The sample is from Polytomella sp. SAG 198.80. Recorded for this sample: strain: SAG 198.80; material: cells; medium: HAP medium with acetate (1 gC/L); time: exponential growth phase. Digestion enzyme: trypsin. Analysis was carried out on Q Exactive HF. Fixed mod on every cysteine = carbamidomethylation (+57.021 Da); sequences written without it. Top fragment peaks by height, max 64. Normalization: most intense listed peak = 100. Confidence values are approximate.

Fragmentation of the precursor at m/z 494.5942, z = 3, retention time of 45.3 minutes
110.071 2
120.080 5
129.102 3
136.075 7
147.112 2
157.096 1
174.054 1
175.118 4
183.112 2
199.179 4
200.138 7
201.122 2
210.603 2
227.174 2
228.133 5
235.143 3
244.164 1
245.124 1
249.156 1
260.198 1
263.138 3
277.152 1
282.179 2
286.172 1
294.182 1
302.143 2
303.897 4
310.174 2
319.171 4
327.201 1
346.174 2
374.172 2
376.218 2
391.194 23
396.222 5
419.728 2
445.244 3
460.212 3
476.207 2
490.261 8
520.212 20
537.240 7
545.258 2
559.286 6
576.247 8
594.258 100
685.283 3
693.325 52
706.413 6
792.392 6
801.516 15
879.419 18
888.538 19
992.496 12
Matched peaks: y1 +R (175.118), y3 +GS (319.171), y4 +W[Dioxidation] (537.240), y5 +G (594.258), y6 +V (693.325), y7 +V (792.392), y8 +S (879.419), b2 +NL (228.133), b3 +Y (391.194), b4 +V (490.261), y2-NH3 (245.124), y3-NH3 (302.143), y4-NH3 (520.212), y5-H2O (576.247), b3-NH3 (374.172), a2 (200.138), int. VG-CO (129.102), int. VG (157.096), int. IS-H2O (183.112), int. IS (201.122), int. YV-CO (235.143), int. LY-CO (249.156), int. YV (263.138), int. LY (277.152), int. SVV (286.172), int. LYV (376.218), Y immonium (136.075)
Top hit: NLYVISVVGW[Dioxidation]GSR
Posterior probability: 0.90
Modifications: dioxidation on W10
Precursor mass error: -4.5 ppm
Matched intensity: 72%
Backbone bonds with an ion: 10 of 12
From protein: 60S ribosomal protein L23 (PPAR00522_LOCUS13739, A0A7S0YIV3)
Precursor neutral mass: 1480.761 Da
Stretches of unproven order: N1-L2, G11-S12